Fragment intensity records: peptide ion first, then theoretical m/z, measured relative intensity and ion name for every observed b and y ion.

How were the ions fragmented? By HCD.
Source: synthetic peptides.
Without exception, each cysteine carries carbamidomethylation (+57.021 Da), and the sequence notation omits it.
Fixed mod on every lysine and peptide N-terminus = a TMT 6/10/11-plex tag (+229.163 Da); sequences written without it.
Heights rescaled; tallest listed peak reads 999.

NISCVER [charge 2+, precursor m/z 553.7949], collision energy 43
803.428, 130 = b5
763.377, 140 = y6
704.360, 500 = b4
650.293, 170 = y5
563.261, 70 = y4
544.329, 360 = b3
457.297, 300 = b2
403.230, 70 = y3
344.213, 500 = b1
304.162, 80 = y2
175.119, 999 = y1

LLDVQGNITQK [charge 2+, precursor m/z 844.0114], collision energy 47
969.557, 60 = b7
889.530, 20 = y6
855.514, 50 = b6
798.492, 50 = b5
718.466, 20 = y4
670.434, 100 = b4
605.382, 100 = y3
571.365, 999 = b3
504.334, 100 = y2
456.338, 220 = b2
376.276, 270 = y1
343.254, 709 = b1

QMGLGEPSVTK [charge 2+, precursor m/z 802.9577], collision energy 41
1247.687, 40 = y10
1128.592, 20 = b9
1116.646, 50 = y9
1059.625, 30 = y8
1029.524, 70 = b8
946.541, 100 = y7
942.492, 30 = b7
889.519, 30 = y6
845.439, 370 = b6
760.477, 599 = y5
716.396, 270 = b5
663.424, 80 = y4
659.375, 260 = b4
576.392, 140 = y3
546.291, 559 = b3
489.269, 350 = b2
477.323, 470 = y2
376.276, 450 = y1
358.229, 999 = b1

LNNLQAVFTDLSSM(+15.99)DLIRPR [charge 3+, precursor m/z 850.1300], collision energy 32
1545.847, 20 = b12
1458.815, 30 = b11
1345.731, 280 = b10
1230.704, 40 = b9
1203.651, 30 = y10
1187.635, 80 = b19++
1139.109, 130 = b18++
1129.657, 90 = b8
1103.568, 130 = y19++
1090.567, 30 = y9
1046.546, 40 = y18++
982.588, 410 = b7
932.983, 50 = y16++
883.520, 380 = b6
868.954, 30 = y15++
833.435, 30 = y14++
812.483, 220 = b5
783.901, 50 = y13++
769.468, 30 = y6
710.367, 30 = y12++
684.424, 160 = b4
659.843, 20 = y11++
654.441, 80 = y5
602.329, 609 = y10++
571.340, 210 = b3
545.787, 30 = y9++
541.357, 20 = y4
502.271, 40 = y8++
457.297, 60 = b2
428.273, 70 = y3
385.238, 50 = y6++
343.254, 180 = b1
327.724, 999 = y5++
272.172, 300 = y2
271.182, 40 = y4++
214.640, 20 = y3++
175.119, 90 = y1

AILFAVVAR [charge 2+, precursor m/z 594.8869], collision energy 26
1014.655, 559 = b8
943.618, 410 = b7
888.567, 649 = y8
844.549, 759 = b6
775.482, 569 = y7
745.481, 460 = b5
674.444, 190 = b4
662.398, 330 = y6
527.375, 370 = b3
515.330, 140 = y5
414.291, 529 = b2
301.207, 529 = b1
175.119, 999 = y1

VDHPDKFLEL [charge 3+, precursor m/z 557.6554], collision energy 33
1090.635, 99 = y7
993.582, 44 = y6
878.555, 66 = y5
793.404, 11 = b5
770.432, 55 = b9++
705.911, 77 = b8++
649.369, 99 = b7++
614.350, 22 = y8++
581.324, 999 = b3
575.835, 121 = b6++
545.821, 483 = y7++
444.266, 735 = b2
397.206, 274 = b5++
374.229, 22 = y3
329.239, 33 = b1
291.166, 263 = b3++
261.145, 22 = y2
132.102, 33 = y1

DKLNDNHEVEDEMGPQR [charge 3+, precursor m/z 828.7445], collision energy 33
1440.617, 210 = y12
1326.574, 70 = y11
1189.515, 380 = y10
1158.652, 260 = b6
1060.473, 589 = y9
1044.609, 350 = b5
961.404, 330 = y8
929.582, 80 = b4
884.449, 220 = b11++
832.362, 350 = y7
826.936, 50 = b10++
762.415, 110 = b9++
717.335, 879 = y6
712.880, 490 = b8++
702.455, 130 = b2
648.359, 509 = b7++
588.292, 509 = y5
579.830, 529 = b6++
522.808, 999 = b5++
465.295, 180 = b4++
457.252, 320 = y4
408.273, 60 = b3++
400.230, 160 = y3
351.731, 120 = b2++
345.197, 400 = b1
175.119, 649 = y1

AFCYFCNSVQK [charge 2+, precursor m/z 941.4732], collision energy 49
1192.512, 40 = b7
1078.469, 30 = b6
964.508, 20 = y6
918.438, 80 = b5
771.370, 210 = b4
690.435, 40 = y4
608.306, 490 = b3
603.403, 50 = y3
504.334, 130 = y2
448.276, 470 = b2
376.276, 300 = y1
301.207, 999 = b1

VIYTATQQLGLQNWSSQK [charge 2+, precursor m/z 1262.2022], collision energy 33
1817.971, 38 = y14
1746.934, 38 = y13
1645.886, 77 = y12
1545.884, 38 = b12
1517.827, 154 = y11
1417.825, 115 = b11
1389.769, 269 = y10
1304.741, 154 = b10
1276.685, 615 = y9
1247.720, 346 = b9
1219.663, 154 = y8
1134.636, 461 = b8
1106.579, 346 = y7
1006.577, 346 = b7
978.521, 423 = y6
878.518, 423 = b6
864.478, 346 = y5
777.471, 538 = b5
706.434, 577 = b4
678.398, 615 = y4
605.386, 653 = b3
591.366, 461 = y3
504.334, 269 = y2
442.323, 999 = b2
376.276, 577 = y1
329.239, 999 = b1

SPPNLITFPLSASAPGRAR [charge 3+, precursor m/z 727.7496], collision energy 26
1099.635, 500 = b8
1082.607, 999 = y11
1004.065, 250 = b18++
952.567, 500 = b7
933.023, 999 = y18++
884.497, 250 = y17++
872.470, 500 = y9
851.519, 250 = b6
738.435, 999 = b5
722.407, 999 = y14++
714.401, 250 = y7
627.369, 250 = y6
625.351, 749 = b4
615.341, 250 = y12++
556.331, 250 = y5
541.807, 999 = y11++
317.202, 749 = b1
175.119, 749 = y1

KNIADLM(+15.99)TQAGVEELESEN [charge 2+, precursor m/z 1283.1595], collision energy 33
1716.972, 40 = b12
1617.903, 30 = b11
1560.882, 70 = b10
1489.845, 80 = b9
1361.786, 80 = b8
1260.739, 170 = b7
1217.133, 50 = b18++
1152.611, 40 = b17++
1113.703, 330 = b6
1109.095, 150 = b16++
1044.574, 170 = b15++
1005.437, 30 = y9
1000.619, 999 = b5
988.032, 549 = b14++
923.511, 430 = b13++
885.592, 370 = b4
858.990, 490 = b12++
849.347, 40 = y7
814.555, 310 = b3
809.455, 769 = b11++
780.945, 509 = b10++
745.426, 460 = b9++
720.305, 30 = y6
701.471, 210 = b2
591.262, 120 = y5
587.428, 260 = b1
478.178, 90 = y4
349.135, 130 = y3
262.103, 60 = y2
133.061, 120 = y1

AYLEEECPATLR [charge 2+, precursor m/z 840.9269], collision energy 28
1506.735, 170 = b11
1380.646, 430 = y11
1217.583, 370 = y10
1124.513, 350 = b7
1104.499, 430 = y9
975.456, 370 = y8
964.482, 380 = b6
846.414, 380 = y7
835.440, 609 = b5
717.371, 529 = y6
706.397, 400 = b4
577.355, 240 = b3
557.341, 220 = y5
464.271, 519 = b2
301.207, 619 = b1
175.119, 999 = y1

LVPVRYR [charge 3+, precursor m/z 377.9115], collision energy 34
789.473, 50 = y6
690.405, 280 = y5
638.444, 40 = b4
593.352, 20 = y4
539.375, 10 = b3
494.283, 20 = y3
442.323, 999 = b2
397.776, 80 = b5++
395.240, 250 = y6++
345.706, 410 = y5++
343.254, 979 = b1
338.182, 230 = y2
297.180, 20 = y4++
247.645, 20 = y3++
175.119, 330 = y1